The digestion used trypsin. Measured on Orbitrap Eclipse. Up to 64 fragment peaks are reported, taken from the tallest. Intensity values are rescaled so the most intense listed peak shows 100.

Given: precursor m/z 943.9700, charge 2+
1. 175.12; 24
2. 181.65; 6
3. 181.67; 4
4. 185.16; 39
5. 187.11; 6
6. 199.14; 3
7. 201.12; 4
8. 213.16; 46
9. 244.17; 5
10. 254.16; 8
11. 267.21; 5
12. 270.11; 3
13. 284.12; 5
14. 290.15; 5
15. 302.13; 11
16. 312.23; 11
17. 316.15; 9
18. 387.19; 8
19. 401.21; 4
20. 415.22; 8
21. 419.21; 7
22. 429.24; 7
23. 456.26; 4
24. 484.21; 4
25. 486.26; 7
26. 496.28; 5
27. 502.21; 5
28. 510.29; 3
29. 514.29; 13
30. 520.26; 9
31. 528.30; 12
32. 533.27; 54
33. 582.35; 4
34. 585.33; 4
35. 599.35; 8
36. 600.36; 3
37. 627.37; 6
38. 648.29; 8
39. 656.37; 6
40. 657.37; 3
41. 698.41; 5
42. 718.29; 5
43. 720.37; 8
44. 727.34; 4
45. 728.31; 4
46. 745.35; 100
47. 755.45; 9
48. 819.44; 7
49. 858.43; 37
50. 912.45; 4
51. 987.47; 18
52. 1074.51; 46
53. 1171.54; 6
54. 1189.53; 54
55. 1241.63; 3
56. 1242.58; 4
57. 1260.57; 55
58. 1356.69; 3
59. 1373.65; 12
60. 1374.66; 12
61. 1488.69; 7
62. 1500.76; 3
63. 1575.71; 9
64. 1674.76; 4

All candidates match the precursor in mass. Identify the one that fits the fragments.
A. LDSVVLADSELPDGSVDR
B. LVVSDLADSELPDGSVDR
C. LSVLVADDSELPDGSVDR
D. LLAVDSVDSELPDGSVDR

B fits best. Count of matched b and y ions: 16 for A, 18 for B, 11 for C and 11 for D.

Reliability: confident, 99%
Explained peaks: y1 = 175.12, y2 = 290.15, y5 = 533.27, y6 = 648.29, y7 = 745.35, y8 = 858.43, y9 = 987.47, y10 = 1074.51, y11 = 1189.53, y12 = 1260.57, y13 = 1373.65, y14 = 1488.69, y15 = 1575.71, b2 = 213.16, b3 = 312.23, b5 = 514.29, b6 = 627.37, b7 = 698.41, y7-H2O = 727.34, y7-NH3 = 728.31, b5-H2O = 496.28, a2 = 185.16, internal VS = 187.11, internal VV = 199.14, internal PDG = 270.11, internal VSD-H2O = 284.12, internal VSD = 302.13, internal SDL = 316.15, internal SDLA = 387.19, internal VVSD = 401.21, internal VSDL = 415.22, y13 iso1 = 1374.66